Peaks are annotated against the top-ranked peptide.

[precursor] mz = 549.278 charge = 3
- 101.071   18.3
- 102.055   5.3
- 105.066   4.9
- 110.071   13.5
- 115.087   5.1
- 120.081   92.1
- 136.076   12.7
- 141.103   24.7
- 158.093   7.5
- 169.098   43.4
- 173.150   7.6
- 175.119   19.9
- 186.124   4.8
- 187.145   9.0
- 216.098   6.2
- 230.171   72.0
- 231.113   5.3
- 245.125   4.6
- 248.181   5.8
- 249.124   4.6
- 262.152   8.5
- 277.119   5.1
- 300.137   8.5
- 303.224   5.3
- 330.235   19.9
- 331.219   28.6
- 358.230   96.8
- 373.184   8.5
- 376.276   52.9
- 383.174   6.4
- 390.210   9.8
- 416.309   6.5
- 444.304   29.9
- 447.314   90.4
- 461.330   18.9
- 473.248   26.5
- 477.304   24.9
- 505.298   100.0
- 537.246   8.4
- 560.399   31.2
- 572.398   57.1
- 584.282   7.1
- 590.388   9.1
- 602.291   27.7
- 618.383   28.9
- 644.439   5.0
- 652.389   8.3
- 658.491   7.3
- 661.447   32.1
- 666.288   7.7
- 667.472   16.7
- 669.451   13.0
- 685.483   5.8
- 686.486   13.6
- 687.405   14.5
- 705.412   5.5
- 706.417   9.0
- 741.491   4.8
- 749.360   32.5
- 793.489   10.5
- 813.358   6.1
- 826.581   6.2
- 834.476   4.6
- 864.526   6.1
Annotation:
- y1, 175.119
- y2, 262.152
- y3, 390.210
- y4, 537.246
- y5, 666.288
- y6, 813.358
- b1, 358.230
- b2, 505.298
- b3, 618.383
- b4, 705.412
- y1-NH3, 158.093
- y2-NH3, 245.125
- y3-NH3, 373.184
- y4-CH4SO, 473.248
- y5-CH4SO, 602.291
- y6-CH4SO, 749.360
- b4-H2O, 687.405
- a1, 330.235
- a2, 477.304
- a3, 590.388
- imm(Q), 101.071
- imm(E), 102.055
- imm(F), 120.081
- tag ion, 230.171
Proposed peptide: [TMT6plex]-QFLSQFEM[Oxidation]QSR
How sure: firm
PTMs: a TMT 6/10/11-plex tag on the N-terminus and oxidation on M8; Theoretical neutral mass: 1644.8133 Da; Backbone bonds with an ion: 10 of 10; Source protein: Cleavage and polyadenylation specificity factor subunit 6 (CPSF6, Q16630); Measured neutral mass: 1644.812 Da

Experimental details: The biological material was derived from Homo sapiens. Sample conditions: strain: iPSC line with NKX2-1 GFP and SFTPC tdTomato reporters; material: iPSC-derived alveolar epithelial type 2 cells; genotype: doxycycline-inducible KRAS G12D in AAVS1; extract: whole proteome; tmt mix: doxycycline vs vehicle. Digested with trypsin. The instrument used was Q Exactive HF-X. Where isotope peaks gave a fragment's charge, it was converted to its singly charged m/z.